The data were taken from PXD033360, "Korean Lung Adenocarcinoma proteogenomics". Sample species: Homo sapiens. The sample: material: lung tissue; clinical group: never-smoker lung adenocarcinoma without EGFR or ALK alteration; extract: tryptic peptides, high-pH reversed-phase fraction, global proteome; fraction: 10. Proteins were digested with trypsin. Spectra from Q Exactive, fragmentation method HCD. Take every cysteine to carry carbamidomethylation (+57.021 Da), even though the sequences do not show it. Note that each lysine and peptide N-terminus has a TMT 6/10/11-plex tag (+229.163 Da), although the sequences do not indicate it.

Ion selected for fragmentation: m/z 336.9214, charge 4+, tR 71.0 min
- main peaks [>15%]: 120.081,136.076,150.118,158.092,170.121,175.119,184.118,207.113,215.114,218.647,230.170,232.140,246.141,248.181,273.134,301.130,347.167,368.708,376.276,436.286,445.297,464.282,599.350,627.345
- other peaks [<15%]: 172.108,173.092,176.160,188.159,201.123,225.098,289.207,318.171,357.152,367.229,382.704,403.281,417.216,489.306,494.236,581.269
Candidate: PHYHSFDGR
Probability: 99%
Intensity explained: 60%
Bond coverage: 7 of 8
Protein: IgGFc-binding protein (FCGBP, Q9Y6R7)
Organism: Homo sapiens
Measured neutral mass: 1343.656 Da
Peptide ends: one end was not made by the enzyme
Peak labels:
230.170  whole tag
232.140  y(2)+
120.081  Imm-F
464.282  b(2)+
347.167  y(3)+
136.076  Imm-Y
627.345  b(3)+
599.350  a(3)+
436.286  a(2)+
175.119  y(1)+
158.092  y(1)-NH3+
301.130  internal-HY
273.134  internal-HY-CO
215.114  y(2)-NH3+
581.269  y(5)+
494.236  y(4)+
382.704  b(4)++
225.098  internal-HS
417.216  b(5)-H2O++